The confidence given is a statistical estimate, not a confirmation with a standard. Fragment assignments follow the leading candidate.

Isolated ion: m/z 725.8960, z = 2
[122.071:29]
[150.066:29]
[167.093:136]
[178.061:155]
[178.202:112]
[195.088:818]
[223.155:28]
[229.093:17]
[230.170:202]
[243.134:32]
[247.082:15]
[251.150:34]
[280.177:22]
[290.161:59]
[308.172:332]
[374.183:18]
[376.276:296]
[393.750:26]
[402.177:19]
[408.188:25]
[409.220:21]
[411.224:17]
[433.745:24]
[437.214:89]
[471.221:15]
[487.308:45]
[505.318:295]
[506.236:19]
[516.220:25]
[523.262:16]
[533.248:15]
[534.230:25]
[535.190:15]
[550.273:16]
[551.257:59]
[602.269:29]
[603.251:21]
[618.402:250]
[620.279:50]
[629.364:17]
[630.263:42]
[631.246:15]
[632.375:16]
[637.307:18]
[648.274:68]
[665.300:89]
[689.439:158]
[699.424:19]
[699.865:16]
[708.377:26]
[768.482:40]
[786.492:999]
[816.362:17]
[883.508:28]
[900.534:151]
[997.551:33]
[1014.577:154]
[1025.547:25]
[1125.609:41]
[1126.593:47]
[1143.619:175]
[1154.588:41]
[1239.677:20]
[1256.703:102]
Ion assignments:
- 376.276: y1+ +K(+229.16)
- 505.318: y2+ +E
- 618.402: y3+ +L
- 689.439: y4+ +A
- 786.492: y5+ +P
- 393.750: y5++
- 900.534: y6+ +N
- 1014.577: y7+ +N
- 1143.619: y8+ +E
- 1256.703: y9+ +L
- 195.088: b2+ +GH
- 308.172: b3+ +L
- 437.214: b4+ +E
- 551.257: b5+ +N
- 665.300: b6+ +N
- 487.308: y2-H2O+
- 768.482: y5-H2O+
- 883.508: y6-NH3+
- 997.551: y7-NH3+
- 1125.609: y8-H2O+
- 1126.593: y8-NH3+
- 1239.677: y9-NH3+
- 290.161: b3-H2O+
- 533.248: b5-H2O+
- 534.230: b5-NH3+
- 648.274: b6-NH3+
- 816.362: b8-NH3+
- 167.093: a2+
- 280.177: a3+
- 409.220: a4+
- 523.262: a5+
- 637.307: a6+
- 223.155: internal HL-CO
- 229.093: internal NN
- 243.134: internal LE
- 251.150: internal HL
- 411.224: internal PALE
- 471.221: internal LENN
- 230.170: cleaved tag
Proposed peptide: GHLENNPALEK(+229.16)
Certainty: 99%
Other possibilities: n/a
Modified residues: a TMT 6/10/11-plex tag on K11
Chemical formula: C60[13C]4H104N17[15N]O20
Monoisotopic mass: 1449.7779 Da
Share of listed intensity explained: 86%
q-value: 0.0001
Protein: Large ribosomal subunit protein uL10 (Rplp0, P14869)
Protein positions: 67-77
Species: Mus musculus
Precursor neutral mass: 1449.777 Da
Order taken from the database: G1-H2

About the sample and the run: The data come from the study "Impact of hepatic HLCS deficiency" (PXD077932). Source species: Mus musculus. Sample details: run type: fraction series; material: liver; genotype: Hlcs floxed; time: 24 h fasted; tmt mix: eGFP-injected control and iCre-injected Hlcs liver knockout; fraction: 7. Proteolysis was carried out with trypsin. Spectra from Orbitrap Fusion Lumos, fragmentation method HCD.